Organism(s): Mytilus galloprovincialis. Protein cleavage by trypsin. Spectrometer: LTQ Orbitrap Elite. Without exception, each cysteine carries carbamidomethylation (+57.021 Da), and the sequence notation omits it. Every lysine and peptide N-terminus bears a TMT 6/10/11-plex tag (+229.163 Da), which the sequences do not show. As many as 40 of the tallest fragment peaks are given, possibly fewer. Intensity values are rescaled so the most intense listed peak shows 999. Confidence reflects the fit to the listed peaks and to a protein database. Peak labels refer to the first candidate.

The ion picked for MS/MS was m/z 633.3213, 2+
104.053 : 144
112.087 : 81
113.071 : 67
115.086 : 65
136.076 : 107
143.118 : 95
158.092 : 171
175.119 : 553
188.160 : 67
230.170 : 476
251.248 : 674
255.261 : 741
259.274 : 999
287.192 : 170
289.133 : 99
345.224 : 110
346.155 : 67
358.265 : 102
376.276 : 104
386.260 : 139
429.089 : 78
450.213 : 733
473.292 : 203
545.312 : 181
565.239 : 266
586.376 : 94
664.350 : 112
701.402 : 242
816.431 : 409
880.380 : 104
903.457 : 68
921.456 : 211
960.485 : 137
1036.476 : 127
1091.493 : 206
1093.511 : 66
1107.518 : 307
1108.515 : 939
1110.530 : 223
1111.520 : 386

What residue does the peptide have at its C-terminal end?
Arginine, symbol R.

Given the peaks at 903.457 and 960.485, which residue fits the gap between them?
The step is 57.028; glycine (G) has residue mass 57.021 and matches it.

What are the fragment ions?
104.053 M immonium, 112.087 R-NH3 immonium, 158.092 y1-NH3, 175.119 y1, 230.170 intact tag, 287.192 b1, 289.133 y2-NH3, 346.155 y3-NH3, 358.265 a2, 386.260 b2, 450.213 y4, 473.292 b3, 565.239 y5, 586.376 b4, 701.402 b5, 816.431 b6, 880.380 y8, 903.457 b7, 960.485 b8

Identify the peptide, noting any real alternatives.
GVSIDDSGMR
Confidence: 99%